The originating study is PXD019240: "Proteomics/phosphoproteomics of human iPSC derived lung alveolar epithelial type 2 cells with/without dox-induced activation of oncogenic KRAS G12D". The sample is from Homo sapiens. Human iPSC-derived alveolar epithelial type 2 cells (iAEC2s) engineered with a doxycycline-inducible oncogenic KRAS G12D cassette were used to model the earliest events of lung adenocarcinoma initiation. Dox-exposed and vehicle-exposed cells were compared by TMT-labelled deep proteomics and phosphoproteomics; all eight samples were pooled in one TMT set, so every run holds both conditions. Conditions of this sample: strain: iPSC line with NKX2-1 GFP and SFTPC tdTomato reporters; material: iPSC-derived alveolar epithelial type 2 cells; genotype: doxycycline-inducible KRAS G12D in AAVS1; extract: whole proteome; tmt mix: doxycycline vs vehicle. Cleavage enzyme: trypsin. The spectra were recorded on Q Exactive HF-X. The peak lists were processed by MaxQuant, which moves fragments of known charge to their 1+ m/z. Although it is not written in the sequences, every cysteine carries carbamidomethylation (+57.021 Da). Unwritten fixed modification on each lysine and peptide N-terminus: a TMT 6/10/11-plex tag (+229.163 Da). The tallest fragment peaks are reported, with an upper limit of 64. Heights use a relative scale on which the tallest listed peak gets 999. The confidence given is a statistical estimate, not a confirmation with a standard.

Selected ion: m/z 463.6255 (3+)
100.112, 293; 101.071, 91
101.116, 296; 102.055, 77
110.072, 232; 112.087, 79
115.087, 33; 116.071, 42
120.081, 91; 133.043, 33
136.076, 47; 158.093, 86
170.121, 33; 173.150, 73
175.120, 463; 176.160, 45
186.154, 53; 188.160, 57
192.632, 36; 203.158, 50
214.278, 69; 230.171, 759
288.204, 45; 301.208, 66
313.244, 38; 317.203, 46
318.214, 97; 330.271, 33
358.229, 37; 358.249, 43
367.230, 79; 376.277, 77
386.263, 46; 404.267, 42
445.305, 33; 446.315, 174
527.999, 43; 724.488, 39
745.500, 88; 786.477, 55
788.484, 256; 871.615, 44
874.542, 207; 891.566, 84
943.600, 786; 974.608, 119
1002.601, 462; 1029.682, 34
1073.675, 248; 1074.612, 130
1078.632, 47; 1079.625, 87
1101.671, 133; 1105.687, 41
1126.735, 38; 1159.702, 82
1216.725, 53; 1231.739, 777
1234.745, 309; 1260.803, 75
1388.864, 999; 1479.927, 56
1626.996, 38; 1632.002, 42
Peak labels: 101.07 [Q immonium] | 102.06 [E immonium] | 112.09 [R-NH3 immonium] | 158.09 [y1-NH3] | 175.12 [y1] | 230.17 [cleaved tag] | 288.20 [y2] | 317.20 [b1] | 358.23 [y7^3] | 745.50 [b3] | 874.54 [b4] | 974.61 [a5] | 1002.60 [b5] | 1073.68 [a6] | 1101.67 [b6] | 1388.86 [prec]
Candidates:
1. SAKEQVLR (almost certain, 99%)
PTMs: only the fixed ones | Chemical formula: C55[13C]8H111N15[15N]2O17 | Theoretical neutral mass: 1387.8553 Da | Explained intensity: 43% | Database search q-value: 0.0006 | Taxon: Homo sapiens | Measured neutral mass: 1387.855 Da | Stretches of unproven order: A2-K3